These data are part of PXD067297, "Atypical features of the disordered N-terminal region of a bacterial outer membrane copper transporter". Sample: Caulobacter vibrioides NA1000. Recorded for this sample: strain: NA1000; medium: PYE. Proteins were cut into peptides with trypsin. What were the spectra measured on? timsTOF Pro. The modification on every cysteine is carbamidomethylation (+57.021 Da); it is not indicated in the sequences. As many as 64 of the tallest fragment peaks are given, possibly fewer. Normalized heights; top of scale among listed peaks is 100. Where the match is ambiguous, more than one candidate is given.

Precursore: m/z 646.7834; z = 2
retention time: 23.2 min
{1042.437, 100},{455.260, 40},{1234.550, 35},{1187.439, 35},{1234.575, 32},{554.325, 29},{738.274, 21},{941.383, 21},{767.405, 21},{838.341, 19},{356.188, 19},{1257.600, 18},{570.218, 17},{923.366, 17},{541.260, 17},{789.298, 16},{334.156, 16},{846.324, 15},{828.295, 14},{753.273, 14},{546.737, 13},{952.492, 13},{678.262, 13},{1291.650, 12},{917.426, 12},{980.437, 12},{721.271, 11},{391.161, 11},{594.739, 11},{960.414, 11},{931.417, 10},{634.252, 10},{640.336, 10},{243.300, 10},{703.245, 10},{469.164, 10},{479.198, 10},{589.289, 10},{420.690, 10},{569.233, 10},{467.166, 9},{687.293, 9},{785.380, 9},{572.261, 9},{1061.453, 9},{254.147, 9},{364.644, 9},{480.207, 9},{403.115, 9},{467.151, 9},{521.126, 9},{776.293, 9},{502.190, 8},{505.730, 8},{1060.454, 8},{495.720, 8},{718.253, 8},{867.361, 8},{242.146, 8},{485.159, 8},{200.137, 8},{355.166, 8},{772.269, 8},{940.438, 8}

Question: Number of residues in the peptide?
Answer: 13 amino acid residues.

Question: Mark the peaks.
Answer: y3 (334.156), b5-NH3 (485.159), b5 (502.190), b7 (718.253), b8-NH3 (772.269), b8 (789.298), b9 (846.324), b10-H2O (941.383), b11-H2O (1042.437), b11 (1060.454), b11 13C (1061.453)

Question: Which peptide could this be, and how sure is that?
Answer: SDNGQTDAGITVD
Confidence in the match: 99%

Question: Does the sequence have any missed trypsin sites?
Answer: Missed sites: 0.

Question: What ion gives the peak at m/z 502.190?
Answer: mz=502.190; ion=b5; description=the first 5 residues (SDNGQ), charge 1+